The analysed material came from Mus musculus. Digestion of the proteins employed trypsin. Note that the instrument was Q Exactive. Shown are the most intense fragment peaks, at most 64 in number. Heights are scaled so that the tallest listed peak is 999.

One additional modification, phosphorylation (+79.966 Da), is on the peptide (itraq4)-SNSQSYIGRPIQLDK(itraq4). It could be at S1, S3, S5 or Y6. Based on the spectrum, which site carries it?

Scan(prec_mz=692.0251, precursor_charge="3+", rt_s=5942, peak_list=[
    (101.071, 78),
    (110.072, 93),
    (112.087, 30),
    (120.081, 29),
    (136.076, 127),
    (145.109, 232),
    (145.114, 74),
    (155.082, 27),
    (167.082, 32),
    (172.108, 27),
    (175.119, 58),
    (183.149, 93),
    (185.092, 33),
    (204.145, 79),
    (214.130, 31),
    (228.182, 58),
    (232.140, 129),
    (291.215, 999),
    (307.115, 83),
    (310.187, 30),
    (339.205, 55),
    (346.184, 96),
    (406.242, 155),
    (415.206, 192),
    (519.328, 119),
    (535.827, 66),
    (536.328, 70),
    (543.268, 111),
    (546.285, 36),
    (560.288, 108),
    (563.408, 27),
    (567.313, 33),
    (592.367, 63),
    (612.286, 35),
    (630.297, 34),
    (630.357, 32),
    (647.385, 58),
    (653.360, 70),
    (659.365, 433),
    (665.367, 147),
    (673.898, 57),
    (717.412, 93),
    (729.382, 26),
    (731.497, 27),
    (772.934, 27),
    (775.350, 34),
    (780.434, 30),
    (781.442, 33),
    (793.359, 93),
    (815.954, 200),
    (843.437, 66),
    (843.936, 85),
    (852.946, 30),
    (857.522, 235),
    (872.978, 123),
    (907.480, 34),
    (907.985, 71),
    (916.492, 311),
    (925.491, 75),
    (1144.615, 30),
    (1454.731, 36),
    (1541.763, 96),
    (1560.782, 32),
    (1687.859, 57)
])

The modification resides on S3; written in full, (itraq4)-SNS(ph)QSYIGRPIQLDK(itraq4). S3, not S1, is consistent with b1 at 232.140 and b2 at 346.184. Localization to S3 is in line with y11 2+ at 717.412 and y12 2+ at 781.442; localization to S5 is not. S3 accounts for y10 2+ at 673.898, y11 2+ at 717.412 and y12 2+ at 781.442, which Y6 cannot do.

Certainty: 99%
Peak labels: y1 (291.215), y2 (406.242), y3 (519.328), y4 (647.385), y6 (857.522), y8 2+ (535.827), y9 2+ (592.367), y10 2+ (673.898), y11 2+ (717.412), y12 2+ (781.442), b1 (232.140), b2 (346.184), y4-NH3 (630.357), y12-NH3 2+ (772.934), y13-H3PO4 2+ (815.954), y14-H3PO4 2+ (872.978), b3-H3PO4 (415.206), b4-H3PO4 (543.268), b5-H3PO4 (630.297), b6-H3PO4 (793.359), b9-H3PO4 2+ (560.288), b12-H3PO4 2+ (729.382), b14-H3PO4 2+ (843.437), a1 (204.145), parent-H3PO4 3+ (659.365), internal GR (214.130), internal PIQ (339.205), internal PIQLD (567.313), immonium Q (101.071), immonium R-NH3 (112.087), immonium Y (136.076), tag ion (145.109), y8 2+ isotope (536.328), b14-H3PO4 2+ isotope (843.936)